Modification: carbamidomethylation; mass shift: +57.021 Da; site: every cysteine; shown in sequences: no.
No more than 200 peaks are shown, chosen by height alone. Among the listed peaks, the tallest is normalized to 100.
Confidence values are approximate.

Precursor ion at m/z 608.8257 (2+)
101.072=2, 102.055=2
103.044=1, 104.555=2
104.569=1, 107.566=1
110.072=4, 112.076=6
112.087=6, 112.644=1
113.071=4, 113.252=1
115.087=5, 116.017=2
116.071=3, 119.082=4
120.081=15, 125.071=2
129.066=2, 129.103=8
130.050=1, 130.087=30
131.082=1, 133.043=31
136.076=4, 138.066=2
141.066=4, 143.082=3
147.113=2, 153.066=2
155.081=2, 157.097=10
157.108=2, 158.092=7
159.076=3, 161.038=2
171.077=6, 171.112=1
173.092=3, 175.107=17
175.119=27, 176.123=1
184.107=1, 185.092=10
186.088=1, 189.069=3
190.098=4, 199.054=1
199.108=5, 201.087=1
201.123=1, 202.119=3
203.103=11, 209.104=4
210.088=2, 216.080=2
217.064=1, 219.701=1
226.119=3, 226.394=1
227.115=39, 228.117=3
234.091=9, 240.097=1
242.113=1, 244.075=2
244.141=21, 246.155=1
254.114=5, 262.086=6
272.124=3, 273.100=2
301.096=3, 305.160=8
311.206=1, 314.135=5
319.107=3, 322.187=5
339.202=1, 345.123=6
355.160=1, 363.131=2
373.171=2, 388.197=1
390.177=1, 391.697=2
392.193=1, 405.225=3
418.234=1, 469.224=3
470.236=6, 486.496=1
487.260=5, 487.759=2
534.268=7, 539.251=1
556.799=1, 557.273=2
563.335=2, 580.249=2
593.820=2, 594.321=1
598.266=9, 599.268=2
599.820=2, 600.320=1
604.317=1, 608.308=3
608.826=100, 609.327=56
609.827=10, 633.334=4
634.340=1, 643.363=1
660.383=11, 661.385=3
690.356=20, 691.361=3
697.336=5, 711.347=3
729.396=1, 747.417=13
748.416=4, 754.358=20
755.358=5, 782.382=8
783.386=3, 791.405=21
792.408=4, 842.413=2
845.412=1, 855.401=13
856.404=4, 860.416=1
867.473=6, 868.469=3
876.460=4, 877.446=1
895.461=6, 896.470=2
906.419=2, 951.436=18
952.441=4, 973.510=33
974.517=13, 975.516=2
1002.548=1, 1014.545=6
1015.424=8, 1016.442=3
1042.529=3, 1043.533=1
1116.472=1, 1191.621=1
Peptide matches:
#1 SRPESPGALFR - 0.99
Mass error: +0.7 ppm | Intensity explained: 50% | Bond coverage: 9 of 10 | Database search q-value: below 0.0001 | Measured neutral mass: 1215.637 Da
Peak annotations: 102.055 -> imm(E), 112.087 -> imm(R-17), 120.081 -> imm(F), 157.108 -> y1-18, 158.092 -> y1-17, 175.119 -> y1, 176.123 -> y1 isotope, 226.119 -> internal PGA, 227.115 -> b2-17, 228.117 -> b2-17 isotope, 242.113 -> internal SPG, 244.141 -> b2, 305.160 -> y2-17, 314.135 -> internal PES, 322.187 -> y2, 339.202 -> internal PGAL, 391.697 -> b8^2+, 470.236 -> b4, 487.260 -> y9^2+, 487.759 -> y9^2+ isotope, 539.251 -> b5-18, 556.799 -> y10-17^2+, 557.273 -> b5, 563.335 -> y5, 599.820 -> p-18^2+, 600.320 -> p-18^2+ isotope, 608.826 -> p^2+, 609.327 -> p^2+ isotope, 609.827 -> p^2+ 2nd isotope, 643.363 -> y6-17, 660.383 -> y6, 661.385 -> y6 isotope, 711.347 -> b7, 747.417 -> y7, 748.416 -> y7 isotope, 782.382 -> b8, 783.386 -> b8 isotope, 867.473 -> a9, 868.469 -> a9 isotope, 876.460 -> y8, 877.446 -> b9-18, 895.461 -> b9, 896.470 -> b9 isotope, 973.510 -> y9, 974.517 -> y9 isotope, 975.516 -> y9 2nd isotope, 1014.545 -> a10, 1042.529 -> b10, 1043.533 -> b10 isotope
Another precursor seems to contribute: TTCTGVEM[Oxidation]FR (2+), giving 203.103 -> b2, 363.131 -> b3, 469.224 -> y3, 598.266 -> y4, 697.336 -> y5, 754.358 -> y6, 855.401 -> y7

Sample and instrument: The sample under study is from Bordetella bronchiseptica. Conditions of this sample: material: cells; medium: Stainer-Scholte medium. Peptides were generated by digestion with trypsin. The instrument in this experiment was Q Exactive.